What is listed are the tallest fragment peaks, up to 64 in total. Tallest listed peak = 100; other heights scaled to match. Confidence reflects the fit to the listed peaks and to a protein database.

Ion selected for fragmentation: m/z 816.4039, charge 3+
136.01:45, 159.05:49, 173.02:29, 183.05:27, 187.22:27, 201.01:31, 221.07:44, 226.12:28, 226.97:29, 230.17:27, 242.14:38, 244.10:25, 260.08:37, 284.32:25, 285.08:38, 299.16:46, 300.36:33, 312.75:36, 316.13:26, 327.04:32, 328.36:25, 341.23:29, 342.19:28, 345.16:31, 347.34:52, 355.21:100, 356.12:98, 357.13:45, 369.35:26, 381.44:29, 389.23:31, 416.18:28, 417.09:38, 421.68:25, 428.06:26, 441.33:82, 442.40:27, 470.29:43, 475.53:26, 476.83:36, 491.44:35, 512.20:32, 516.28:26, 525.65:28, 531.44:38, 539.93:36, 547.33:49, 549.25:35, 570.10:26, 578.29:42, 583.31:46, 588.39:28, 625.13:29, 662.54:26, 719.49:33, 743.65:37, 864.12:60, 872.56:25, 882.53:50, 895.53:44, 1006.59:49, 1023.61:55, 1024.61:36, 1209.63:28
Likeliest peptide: none found
Neutral mass: 2446.190 Da

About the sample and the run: The sample was obtained from Mus musculus. The experiment used Orbitrap Fusion Lumos as its mass spectrometer. Fragments were measured at unit resolution, so match them within 0.5 m/z.